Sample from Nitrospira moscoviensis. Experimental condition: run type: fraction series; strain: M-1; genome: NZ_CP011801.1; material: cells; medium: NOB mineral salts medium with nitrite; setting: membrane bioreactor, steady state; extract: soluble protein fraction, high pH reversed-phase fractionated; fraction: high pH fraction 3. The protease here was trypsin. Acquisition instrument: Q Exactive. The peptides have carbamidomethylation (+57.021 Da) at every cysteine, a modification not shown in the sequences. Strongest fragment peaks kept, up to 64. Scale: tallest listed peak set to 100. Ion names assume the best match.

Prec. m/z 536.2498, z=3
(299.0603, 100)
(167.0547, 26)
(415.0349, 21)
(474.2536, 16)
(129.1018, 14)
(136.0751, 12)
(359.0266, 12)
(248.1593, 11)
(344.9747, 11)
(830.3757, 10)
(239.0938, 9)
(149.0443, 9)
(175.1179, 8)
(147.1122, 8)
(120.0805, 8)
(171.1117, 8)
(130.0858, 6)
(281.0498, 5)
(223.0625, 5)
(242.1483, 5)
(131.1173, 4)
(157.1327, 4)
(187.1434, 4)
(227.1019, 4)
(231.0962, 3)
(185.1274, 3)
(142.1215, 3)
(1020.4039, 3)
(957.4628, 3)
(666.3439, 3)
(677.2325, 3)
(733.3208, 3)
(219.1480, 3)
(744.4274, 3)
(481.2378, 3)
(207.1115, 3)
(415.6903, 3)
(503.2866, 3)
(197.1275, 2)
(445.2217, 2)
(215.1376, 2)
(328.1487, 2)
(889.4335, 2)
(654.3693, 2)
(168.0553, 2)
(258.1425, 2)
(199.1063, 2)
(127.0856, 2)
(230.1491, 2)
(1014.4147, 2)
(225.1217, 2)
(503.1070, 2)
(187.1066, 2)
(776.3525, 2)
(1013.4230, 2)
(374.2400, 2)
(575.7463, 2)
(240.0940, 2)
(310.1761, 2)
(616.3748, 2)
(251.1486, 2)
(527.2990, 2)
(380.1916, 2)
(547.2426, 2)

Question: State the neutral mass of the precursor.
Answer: Multiplying (m/z − 1.00728) by 3 gives a neutral mass of 1605.728 Da.

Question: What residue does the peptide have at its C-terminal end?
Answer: K = lysine.

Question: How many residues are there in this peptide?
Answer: It contains 13 residues.

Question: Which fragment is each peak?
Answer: {"y1": 147.1122, "y2": 248.1593, "y4": 474.2536, "y8": 1013.4230, "y9++": 575.7463, "b2": 215.1376, "y1-H2O": 129.1018, "y1-NH3": 130.0858, "y2-H2O": 230.1491, "b2-H2O": 197.1275, "a2": 187.1434, "imm. Y": 136.0751}

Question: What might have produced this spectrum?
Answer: ITELHCTYDPETK, 99%

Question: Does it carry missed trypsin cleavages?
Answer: Count: 0.

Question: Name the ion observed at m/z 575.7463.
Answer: The m/z 575.7463 peak is y9++, meaning the last 9 residues (HCTYDPETK), charge 2+.

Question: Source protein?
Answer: Glutamine--tRNA ligase (glnS, A0A0K2GIC4), residues 436 to 448.